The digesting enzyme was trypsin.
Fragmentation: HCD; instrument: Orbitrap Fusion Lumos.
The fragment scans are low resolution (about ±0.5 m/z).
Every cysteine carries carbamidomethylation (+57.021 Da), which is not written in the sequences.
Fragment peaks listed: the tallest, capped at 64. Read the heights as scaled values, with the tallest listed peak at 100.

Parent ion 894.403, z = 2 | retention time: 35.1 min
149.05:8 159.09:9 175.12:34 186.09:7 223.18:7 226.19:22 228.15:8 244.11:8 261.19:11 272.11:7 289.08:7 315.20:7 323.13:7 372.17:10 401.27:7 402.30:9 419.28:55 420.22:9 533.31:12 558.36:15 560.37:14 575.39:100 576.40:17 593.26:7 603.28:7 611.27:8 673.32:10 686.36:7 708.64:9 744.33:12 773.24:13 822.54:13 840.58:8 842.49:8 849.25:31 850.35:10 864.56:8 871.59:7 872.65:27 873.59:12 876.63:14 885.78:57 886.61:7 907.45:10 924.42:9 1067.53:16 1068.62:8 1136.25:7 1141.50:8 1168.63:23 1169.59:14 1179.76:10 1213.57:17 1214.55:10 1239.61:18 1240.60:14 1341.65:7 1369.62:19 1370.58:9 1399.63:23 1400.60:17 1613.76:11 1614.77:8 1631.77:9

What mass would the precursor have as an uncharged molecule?
That works out to 1786.791 Da: (m/z − 1.00728) × 2.

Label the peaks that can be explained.
175.12,y1 +R
419.28,y3 +PF
575.39,y4 +R
924.42,y7 +YAD
593.26,y9^2 +TC
822.54,y13^2
244.11,b3 +GSV
372.17,b4 +Q
603.28,b6 +CA
1213.57,b11
1369.62,b12 +R
1613.76,b14 +PF
401.27,y3-H2O
402.30,y3-NH3
558.36,y4-NH3
673.32,y5-NH3
744.33,y6-NH3
907.45,y7-NH3
1067.53,y8-NH3
1168.63,y9-NH3
1239.61,y10-NH3
1399.63,y11-NH3
226.19,b3-H2O
686.36,b7-H2O
1341.65,a12
885.78,prec-H2O^2
420.22,y3 M+1
576.40,y4 M+1
1068.62,y8-NH3 M+1
1169.59,y9-NH3 M+1
1214.55,b11 M+1
1240.60,y10-NH3 M+1
1370.58,b12 M+1
1400.60,y11-NH3 M+1
1614.77,b14 M+1

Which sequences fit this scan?
GSVQCATCYADRPFR
Confidence: firm

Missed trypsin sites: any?
Missed sites: 0.

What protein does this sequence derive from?
RanBP2-type domain-containing protein (Tb10.70.1120, Q38B22), residues 243 to 257.